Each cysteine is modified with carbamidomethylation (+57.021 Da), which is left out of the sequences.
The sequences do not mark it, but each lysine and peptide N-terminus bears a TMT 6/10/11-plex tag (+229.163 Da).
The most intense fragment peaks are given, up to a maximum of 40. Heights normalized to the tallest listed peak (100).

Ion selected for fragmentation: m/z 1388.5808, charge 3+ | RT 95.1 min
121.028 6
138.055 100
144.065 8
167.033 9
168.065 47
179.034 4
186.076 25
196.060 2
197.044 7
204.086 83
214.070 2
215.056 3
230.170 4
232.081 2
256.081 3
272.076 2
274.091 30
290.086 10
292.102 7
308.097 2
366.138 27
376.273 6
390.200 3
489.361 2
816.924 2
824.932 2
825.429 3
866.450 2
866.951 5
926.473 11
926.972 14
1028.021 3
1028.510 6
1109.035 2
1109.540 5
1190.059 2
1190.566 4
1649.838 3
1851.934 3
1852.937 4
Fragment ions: 376.273 [y1+]; 489.361 [y2+]; 390.200 [b1+]; 866.450 [y5-NH3+]; 138.055 [HexNAc fragment]; 144.065 [HexNAc fragment]; 168.065 [HexNAc-2H2O]; 186.076 [HexNAc-H2O]; 204.086 [HexNAc]; 366.138 [HexHexNAc]; 824.932 [Y0++]; 926.473 [Y1++]; 1028.021 [Y2++]; 1109.035 [Y3++]; 1190.059 [Y4++]; 1851.934 [Y1+]; 230.170 [intact tag]; 825.429 [Y0++ isotope]; 926.972 [Y1++ isotope]; 1190.566 [Y4++ isotope]; 1852.937 [Y1+ isotope]
Ranked matches:
* CVYNCSFIK plus an N-glycan near 2515 Da; its composition is open [90%]
Measured neutral mass: 4162.721 Da

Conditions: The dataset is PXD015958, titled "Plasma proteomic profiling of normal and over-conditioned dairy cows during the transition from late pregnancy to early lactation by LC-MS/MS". The sample was taken from Bos taurus. Sample details: strain: Holstein; material: blood plasma. Protein cleavage by trypsin. The mass spectrometer was Q Exactive Plus.